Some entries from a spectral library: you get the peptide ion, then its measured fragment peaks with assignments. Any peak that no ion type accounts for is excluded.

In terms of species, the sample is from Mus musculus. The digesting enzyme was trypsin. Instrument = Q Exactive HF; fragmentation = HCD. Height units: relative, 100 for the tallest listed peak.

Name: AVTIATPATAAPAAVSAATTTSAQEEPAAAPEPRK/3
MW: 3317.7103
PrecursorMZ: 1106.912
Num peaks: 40
171.113 7 b2+
187.146 4 internal TI-CO
215.140 7 internal TI
252.134 4 internal ATP-H2O
254.149 16 b3-H2O+
270.146 4 internal ATP
272.161 23 b3+
286.177 7 internal TIA
339.204 4 internal PAAV
367.234 13 b4-H2O+
385.244 11 b4+
400.266 8 y3+
412.219 9 internal PATAA
426.237 7 internal PAAVS
438.272 8 b5-H2O+
456.282 12 b5+
529.338 4 a6+
539.323 18 b6-H2O+
557.330 10 b6+
626.363 10 y5+
697.407 9 y6+
750.417 6 y7-H2O+
936.530 14 y9+
1100.905 7 parent-H2O+++
1176.105 34 y24++
1194.610 4 y11+
1211.630 14 y25++
1247.133 10 y26++
1297.652 10 y27++
1322.673 5 y12+
1333.169 4 y28++
1372.693 6 y29-H2O++
1381.702 100 y29++
1432.228 18 y30++
1459.238 5 y31-NH3++
1467.740 11 y31++
1480.735 4 y14+
1783.883 4 y17+
1854.917 6 y18+
2012.976 5 y20+
ID confidence: confident

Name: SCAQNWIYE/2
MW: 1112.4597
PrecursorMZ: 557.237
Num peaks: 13
101.071 14 imm. Q
102.055 17 imm. E
130.050 12 y1-H2O+
136.076 100 imm. Y
148.061 32 y1+
159.092 15 imm. W
163.053 4 a2+
191.049 5 b2+
311.124 38 y2+
414.213 5 internal NWI
504.188 4 b5+
673.240 6 b6-NH3+
690.265 9 b6+
ID confidence: confident

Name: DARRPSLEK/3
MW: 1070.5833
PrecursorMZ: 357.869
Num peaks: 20
102.055 10 imm. E
129.102 100 y1-H2O+
129.114 2 imm. R
130.086 32 y1-NH3+
147.113 30 y1+
159.076 4 a2+
250.140 6 b4++
258.144 3 y2-H2O+
287.165 2 y5++
319.526 23 y8+++
342.183 9 b6++
352.197 8 parent-NH3+++
390.206 2 b7-NH3++
398.726 10 b7++
427.219 4 internal PSLE
454.734 2 b8-NH3++
463.247 32 b8++
573.323 2 y5+
666.331 5 b6-NH3+
779.413 3 b7-NH3+
ID confidence: fairly confident

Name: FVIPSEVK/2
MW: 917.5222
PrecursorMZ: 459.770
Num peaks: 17
102.055 9 imm. E
120.081 100 imm. F
129.103 39 y1-H2O+
130.086 22 y1-NH3+
147.113 36 y1+
201.124 11 internal EV-CO
219.149 68 a2+
229.118 3 internal EV
246.181 15 y2+
247.144 40 b2+
280.158 7 y5++
296.125 7 internal PSE-H2O
314.136 14 internal PSE
413.202 13 internal PSEV
462.255 7 y4+
559.308 69 y5+
672.393 40 y6+
ID confidence: confident

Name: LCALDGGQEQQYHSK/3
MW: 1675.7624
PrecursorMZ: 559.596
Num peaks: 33
101.071 35 imm. Q
102.055 22 imm. E
110.072 63 imm. H
129.102 86 y1-H2O+
130.086 66 y1-NH3+
136.076 51 imm. Y
147.113 98 y1+
157.134 50 internal AL-CO
185.129 20 internal AL
189.106 100 a2+
201.124 14 internal LD-CO
217.101 82 b2+
229.120 17 internal LD
234.145 54 y2+
243.110 14 internal GGQ
258.110 15 internal QE
288.140 45 b3+
358.137 15 internal DGGQ
371.204 39 y3+
534.270 30 y4+
572.762 14 y10-NH3++
581.267 29 y10++
638.792 45 y11++
662.327 21 y5+
695.320 22 y12++
730.849 16 y13++
731.354 20 y13++ isotope
773.358 20 y6-NH3+
790.384 27 y6+
901.420 14 y7-H2O+
919.425 40 y7+
1161.526 27 y10+
1276.561 38 y11+
ID confidence: confident